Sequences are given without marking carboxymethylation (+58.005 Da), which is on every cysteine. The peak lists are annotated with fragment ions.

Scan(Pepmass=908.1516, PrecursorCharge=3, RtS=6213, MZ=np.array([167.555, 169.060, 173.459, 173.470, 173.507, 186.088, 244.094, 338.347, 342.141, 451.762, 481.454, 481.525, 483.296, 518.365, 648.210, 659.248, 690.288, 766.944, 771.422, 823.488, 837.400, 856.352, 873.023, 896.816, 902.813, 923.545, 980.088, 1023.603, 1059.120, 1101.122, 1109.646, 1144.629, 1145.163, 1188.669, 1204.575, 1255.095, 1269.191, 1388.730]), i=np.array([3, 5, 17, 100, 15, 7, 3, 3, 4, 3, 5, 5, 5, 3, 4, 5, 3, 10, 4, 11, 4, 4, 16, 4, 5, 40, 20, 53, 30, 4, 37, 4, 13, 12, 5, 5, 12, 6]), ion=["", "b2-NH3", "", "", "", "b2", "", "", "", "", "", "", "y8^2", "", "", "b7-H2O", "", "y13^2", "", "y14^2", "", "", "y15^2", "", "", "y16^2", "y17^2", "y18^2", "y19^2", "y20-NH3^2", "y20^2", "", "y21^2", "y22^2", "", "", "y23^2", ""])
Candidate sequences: {"GQCSATASLTVLPLVEEPPREVVLR": 0.99}
Modified residues: only the fixed ones | Calculated monoisotopic mass: 2721.4371 Da | Share of listed intensity explained: 58% | Bond coverage: 12 of 24 | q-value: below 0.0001 | Measured neutral mass: 2721.433 Da | Residues whose order the peaks leave open: G1-Q2, P13-E17, P18-R25

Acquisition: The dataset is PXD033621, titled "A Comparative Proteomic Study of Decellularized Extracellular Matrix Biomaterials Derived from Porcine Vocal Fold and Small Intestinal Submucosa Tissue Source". The biological source of the sample is Sus scrofa. Conditions of this sample: material: vocal fold; treatment: decellularized. Protease for the digest: trypsin. Source instrument: Orbitrap Fusion.